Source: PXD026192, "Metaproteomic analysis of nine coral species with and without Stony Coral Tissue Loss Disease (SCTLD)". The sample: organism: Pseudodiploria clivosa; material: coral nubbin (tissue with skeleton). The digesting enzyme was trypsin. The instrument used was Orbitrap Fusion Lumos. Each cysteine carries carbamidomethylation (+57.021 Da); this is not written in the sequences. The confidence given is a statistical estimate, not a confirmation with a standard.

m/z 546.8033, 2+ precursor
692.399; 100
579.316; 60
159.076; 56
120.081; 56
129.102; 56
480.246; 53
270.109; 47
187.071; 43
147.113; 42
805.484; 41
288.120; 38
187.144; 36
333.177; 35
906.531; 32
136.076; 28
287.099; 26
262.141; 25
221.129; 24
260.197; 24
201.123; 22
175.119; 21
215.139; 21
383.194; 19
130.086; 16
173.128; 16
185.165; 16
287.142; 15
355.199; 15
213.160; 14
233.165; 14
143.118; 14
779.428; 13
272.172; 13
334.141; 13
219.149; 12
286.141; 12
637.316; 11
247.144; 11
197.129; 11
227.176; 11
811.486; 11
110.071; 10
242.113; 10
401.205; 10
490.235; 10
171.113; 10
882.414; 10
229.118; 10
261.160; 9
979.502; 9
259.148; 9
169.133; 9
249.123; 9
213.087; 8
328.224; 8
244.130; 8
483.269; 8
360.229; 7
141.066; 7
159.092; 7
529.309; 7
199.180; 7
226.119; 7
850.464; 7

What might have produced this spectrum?
DATILVFAN[+0.9840]K (confidence 99%)

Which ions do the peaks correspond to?
- 147.11: y1 +K
- 262.14: y2 +N[+0.9840]
- 333.18: y3 +A
- 480.25: y4 +F
- 579.32: y5 +V
- 692.40: y6 +L
- 805.48: y7 +I
- 906.53: y8 +T
- 187.07: b2 +DA
- 288.12: b3 +T
- 401.21: b4 +I
- 129.10: y1-18
- 130.09: y1-17
- 244.13: y2-18
- 270.11: b3-18
- 383.19: b4-18
- 159.08: a2
- 185.17: internal-LV-28
- 187.14: internal-TI-28
- 197.13: internal-TI-18
- 199.18: internal-IL-28
- 213.16: internal-LV
- 215.14: internal-TI
- 219.15: internal-VF-28
- 227.18: internal-IL
- 247.14: internal-VF
- 328.22: internal-TIL
- 334.14: internal-FAN[+0.9840]
- 360.23: internal-LVF
- 120.08: F immonium

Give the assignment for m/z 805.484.
The ion observed at m/z 805.484 is y7. It represents the last 7 residues (ILVFANK), charge 1+.

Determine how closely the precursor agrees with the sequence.
Calculated m/z: 546.8004; error: +5.3 ppm.